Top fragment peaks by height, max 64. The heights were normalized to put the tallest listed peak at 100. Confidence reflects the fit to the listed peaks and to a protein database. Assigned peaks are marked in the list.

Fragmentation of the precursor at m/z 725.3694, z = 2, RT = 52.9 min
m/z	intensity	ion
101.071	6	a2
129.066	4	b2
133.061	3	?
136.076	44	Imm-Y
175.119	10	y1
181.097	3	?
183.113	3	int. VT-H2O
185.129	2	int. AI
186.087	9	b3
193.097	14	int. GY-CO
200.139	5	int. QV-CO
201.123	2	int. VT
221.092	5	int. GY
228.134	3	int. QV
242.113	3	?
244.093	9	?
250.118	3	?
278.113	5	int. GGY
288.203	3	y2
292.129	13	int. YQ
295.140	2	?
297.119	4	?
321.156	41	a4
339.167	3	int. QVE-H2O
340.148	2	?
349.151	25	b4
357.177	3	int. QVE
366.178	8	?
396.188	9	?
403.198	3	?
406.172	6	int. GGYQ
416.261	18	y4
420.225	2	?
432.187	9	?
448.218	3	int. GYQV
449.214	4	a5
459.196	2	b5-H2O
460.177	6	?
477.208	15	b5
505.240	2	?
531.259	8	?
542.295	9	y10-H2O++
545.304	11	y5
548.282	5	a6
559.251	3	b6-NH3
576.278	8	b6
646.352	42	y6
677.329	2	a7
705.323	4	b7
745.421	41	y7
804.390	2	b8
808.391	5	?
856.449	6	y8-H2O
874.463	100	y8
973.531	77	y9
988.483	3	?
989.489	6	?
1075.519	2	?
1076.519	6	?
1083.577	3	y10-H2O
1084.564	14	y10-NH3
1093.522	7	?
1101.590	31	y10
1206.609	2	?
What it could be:
#1 AGGYQVEVTEGAIR - 99%
Molecular formula: C62H100N18O22; Calculated mass: 1448.7260 Da; Share of listed intensity explained: 85%; Bonds covered: 11 of 13; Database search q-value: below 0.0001

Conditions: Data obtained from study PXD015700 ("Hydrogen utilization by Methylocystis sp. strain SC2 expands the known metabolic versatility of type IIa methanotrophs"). Organism: Methylocystis hydrogenophila. Sample conditions: strain: SC2; material: cells. The peptides result from digestion with trypsin. Mass spectrometer used: Q Exactive.